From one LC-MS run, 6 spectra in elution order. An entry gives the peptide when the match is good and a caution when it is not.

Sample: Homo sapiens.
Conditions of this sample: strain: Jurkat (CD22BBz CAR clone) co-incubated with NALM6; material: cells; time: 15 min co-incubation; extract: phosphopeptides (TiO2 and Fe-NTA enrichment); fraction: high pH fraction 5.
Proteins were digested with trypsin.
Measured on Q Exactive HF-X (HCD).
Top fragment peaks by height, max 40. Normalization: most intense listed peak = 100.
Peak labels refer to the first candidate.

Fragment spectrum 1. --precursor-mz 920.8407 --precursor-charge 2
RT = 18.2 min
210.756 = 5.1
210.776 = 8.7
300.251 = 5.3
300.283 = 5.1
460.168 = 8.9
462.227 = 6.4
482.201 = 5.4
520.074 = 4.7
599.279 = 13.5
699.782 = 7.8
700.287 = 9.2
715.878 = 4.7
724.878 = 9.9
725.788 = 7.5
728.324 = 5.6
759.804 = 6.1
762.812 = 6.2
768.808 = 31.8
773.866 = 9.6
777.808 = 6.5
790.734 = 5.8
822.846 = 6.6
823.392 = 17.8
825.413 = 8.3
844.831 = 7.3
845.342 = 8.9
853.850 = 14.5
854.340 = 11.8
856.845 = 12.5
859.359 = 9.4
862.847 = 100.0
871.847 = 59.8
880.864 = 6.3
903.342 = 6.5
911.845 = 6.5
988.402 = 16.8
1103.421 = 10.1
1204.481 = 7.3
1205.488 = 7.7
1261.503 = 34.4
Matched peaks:
- b5-H3PO4, 482.201
- y5, 599.279
- y12++, 699.782
- y12++ isotope, 700.287
- y6, 728.324
- y14-H3PO4++, 777.808
- y7, 859.359
- precursor-H3PO4++, 871.847
- precursor-H2O++, 911.845
- y8, 988.402
- y9, 1103.421
- y10, 1204.481
- y10 isotope, 1205.488
- y11, 1261.503
Ranked matches:
1. STSS(+79.97)HGTDEMESSSYR - 55%
2. STS(+79.97)SHGTDEMESSSYR - 30%
3. S(+79.97)TSSHGTDEMESSSYR - 10%
Same sequence; the site is what is uncertain.
From protein: PHD finger protein 6 (PHF6, Q8IWS0) | Protein positions: 181-196

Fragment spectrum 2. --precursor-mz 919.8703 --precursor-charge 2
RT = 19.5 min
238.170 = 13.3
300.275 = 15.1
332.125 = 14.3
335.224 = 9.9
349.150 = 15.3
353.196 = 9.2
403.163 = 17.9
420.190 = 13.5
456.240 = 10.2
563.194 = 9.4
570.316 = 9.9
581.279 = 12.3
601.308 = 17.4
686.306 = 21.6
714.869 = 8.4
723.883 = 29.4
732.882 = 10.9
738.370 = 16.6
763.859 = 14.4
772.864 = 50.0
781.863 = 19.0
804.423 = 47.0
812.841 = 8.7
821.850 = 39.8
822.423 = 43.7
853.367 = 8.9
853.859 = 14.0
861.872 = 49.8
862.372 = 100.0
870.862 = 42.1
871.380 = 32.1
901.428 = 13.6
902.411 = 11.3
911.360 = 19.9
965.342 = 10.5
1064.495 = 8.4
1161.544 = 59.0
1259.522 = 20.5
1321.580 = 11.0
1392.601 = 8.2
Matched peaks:
- b3-NH3, 332.125
- b3, 349.150
- b4-NH3, 403.163
- b4, 420.190
- b5-NH3, 563.194
- y9-H3PO4++, 581.279
- y5-H3PO4, 601.308
- y6-H3PO4, 738.370
- y7-H3PO4, 901.428
- precursor-NH3++, 911.360
- y8-H3PO4, 1064.495
- y9-H3PO4, 1161.544
- y9, 1259.522
- y10-H3PO4, 1321.580
- y11-H3PO4, 1392.601
Ranked matches:
1. QGYAC(+57.02)PYYHNS(+79.97)KDR - 99%
Molecular formula: C76H108N23O27PS | From protein: RING finger protein unkempt homolog (UNK, Q9C0B0) | Protein positions: 230-243 | Order taken from the database: Q1-Y3, P6-R14

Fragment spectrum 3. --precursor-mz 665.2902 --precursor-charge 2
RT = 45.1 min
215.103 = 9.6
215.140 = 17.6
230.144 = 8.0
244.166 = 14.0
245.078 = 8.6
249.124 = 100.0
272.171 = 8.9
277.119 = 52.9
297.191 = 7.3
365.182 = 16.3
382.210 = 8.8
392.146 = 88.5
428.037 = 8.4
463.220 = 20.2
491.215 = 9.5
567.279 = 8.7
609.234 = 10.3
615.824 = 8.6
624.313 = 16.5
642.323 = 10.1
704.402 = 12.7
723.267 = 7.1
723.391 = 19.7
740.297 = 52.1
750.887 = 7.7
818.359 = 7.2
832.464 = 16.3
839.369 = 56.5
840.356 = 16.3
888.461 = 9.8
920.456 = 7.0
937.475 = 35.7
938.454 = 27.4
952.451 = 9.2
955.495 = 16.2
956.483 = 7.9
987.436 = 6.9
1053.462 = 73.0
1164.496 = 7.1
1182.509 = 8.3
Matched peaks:
- internal DV, 215.103
- y2, 244.166
- internal ED, 245.078
- a2, 249.124
- b2, 277.119
- b3, 392.146
- a4, 463.220
- b4, 491.215
- y5-NH3, 609.234
- y6-H3PO4, 642.323
- y6-NH3, 723.267
- y6, 740.297
- y7, 839.369
- y9, 1053.462
- y10-H2O, 1164.496
- y10, 1182.509
Ranked matches:
1. FEDVVNQSS(+79.97)PK - 85%
2. FEDVVNQS(+79.97)SPK - 15%
Same sequence; the site is what is uncertain.
Molecular formula: C54H85N14O23P | From protein: Nucleolysin TIAR (TIAL1, Q01085) | Protein positions: 193-203 | Order taken from the database: N6-S9, P10-K11

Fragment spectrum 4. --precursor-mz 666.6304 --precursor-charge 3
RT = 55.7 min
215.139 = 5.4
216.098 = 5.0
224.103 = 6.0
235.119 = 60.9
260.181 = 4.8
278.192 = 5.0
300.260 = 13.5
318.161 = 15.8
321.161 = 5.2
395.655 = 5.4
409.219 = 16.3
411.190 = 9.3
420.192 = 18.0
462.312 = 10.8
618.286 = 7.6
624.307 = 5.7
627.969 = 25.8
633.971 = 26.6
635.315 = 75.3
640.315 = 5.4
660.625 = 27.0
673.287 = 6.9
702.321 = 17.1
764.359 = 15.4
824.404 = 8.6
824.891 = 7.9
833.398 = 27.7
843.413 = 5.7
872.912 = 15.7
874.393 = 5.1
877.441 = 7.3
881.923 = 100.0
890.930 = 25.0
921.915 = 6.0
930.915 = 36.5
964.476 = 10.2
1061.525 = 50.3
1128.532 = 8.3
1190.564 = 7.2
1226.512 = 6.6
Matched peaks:
- b2, 235.119
- y5++, 318.161
- b5++, 321.161
- b6-H2O++, 395.655
- y3, 409.219
- b7-H3PO4++, 420.192
- y5-NH3, 618.286
- precursor-H3PO4+++, 633.971
- y5, 635.315
- precursor-H2O+++, 660.625
- b11-H2O++, 673.287
- y6, 764.359
- y14-H3PO4++, 833.398
- y7, 877.441
- y15-H3PO4++, 881.923
- y15-H2O++, 921.915
- y15++, 930.915
- y8, 964.476
- y9, 1061.525
- y10, 1190.564
Ranked matches:
1. HPSYRS(+79.97)EPSLEPESFR - 90%
2. HPS(+79.97)YRSEPSLEPESFR - 10%
Same sequence; the site is what is uncertain.
Molecular formula: C84H125N24O31P | From protein: Palmitoyltransferase ZDHHC5 (ZDHHC5, Q9C0B5) | Protein positions: 393-408 | Order taken from the database: S3-R5, P12-E13, S14-R16

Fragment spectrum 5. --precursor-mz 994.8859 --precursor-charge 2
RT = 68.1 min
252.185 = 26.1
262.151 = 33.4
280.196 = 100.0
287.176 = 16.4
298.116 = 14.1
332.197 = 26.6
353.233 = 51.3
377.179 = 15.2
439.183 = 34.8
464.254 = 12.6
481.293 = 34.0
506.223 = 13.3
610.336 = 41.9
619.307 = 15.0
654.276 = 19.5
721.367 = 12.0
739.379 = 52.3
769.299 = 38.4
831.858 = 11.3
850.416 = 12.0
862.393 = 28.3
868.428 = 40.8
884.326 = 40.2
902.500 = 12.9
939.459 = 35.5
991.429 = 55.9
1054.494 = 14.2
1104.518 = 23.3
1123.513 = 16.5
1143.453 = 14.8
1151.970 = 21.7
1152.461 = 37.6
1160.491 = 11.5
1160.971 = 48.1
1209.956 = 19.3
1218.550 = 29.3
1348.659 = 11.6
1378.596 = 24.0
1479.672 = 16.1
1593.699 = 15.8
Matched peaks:
- y2, 262.151
- b3-H3PO4, 298.116
- y3, 377.179
- y4, 506.223
- y5, 619.307
- y14-H3PO4++, 831.858
- y7, 862.393
- y8, 991.429
- y9, 1104.518
- b10-H3PO4, 1143.453
- y10, 1218.550
- y11, 1378.596
- y13, 1593.699
Ranked matches:
1. NNS(+79.97)NTC(+57.02)NIENELEDSR - 85%
2. NNSNT(+79.97)C(+57.02)NIENELEDSR - 15%
Same sequence; the site is what is uncertain.
Molecular formula: C72H118N25O37PS | From protein: ATPase family AAA domain-containing protein 2 (ATAD2, Q6PL18) | Protein positions: 1241-1256 | Order taken from the database: N1-S3, N4-T5, N10-E11, S15-R16

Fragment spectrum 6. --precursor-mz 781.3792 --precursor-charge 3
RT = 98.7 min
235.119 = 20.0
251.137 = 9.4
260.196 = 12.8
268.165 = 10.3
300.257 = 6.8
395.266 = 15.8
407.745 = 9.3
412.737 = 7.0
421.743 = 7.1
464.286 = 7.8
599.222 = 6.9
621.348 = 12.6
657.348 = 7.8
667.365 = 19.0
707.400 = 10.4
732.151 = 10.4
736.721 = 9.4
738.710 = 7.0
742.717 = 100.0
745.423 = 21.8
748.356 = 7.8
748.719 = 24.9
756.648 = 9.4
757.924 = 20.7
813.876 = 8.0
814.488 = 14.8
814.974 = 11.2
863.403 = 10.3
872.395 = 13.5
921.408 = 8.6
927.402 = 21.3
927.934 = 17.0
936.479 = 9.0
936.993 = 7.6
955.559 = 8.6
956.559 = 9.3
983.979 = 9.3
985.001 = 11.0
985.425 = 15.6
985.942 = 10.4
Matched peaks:
- y2, 260.196
- y12++, 707.400
- precursor-H3PO4+++, 748.719
- y13++, 757.924
- b16-H3PO4++, 872.395
- b16++, 921.408
- b17++, 985.425
Ranked matches:
1. (-17.03)-QDSS(+79.97)PHLTSQRPVDMVQLLK - 80%
2. (-17.03)-QDS(+79.97)SPHLTSQRPVDMVQLLK - 10%
Same sequence; the site is what is uncertain.
From protein: Msx2-interacting protein (SPEN, Q96T58) | Protein positions: 3484-3503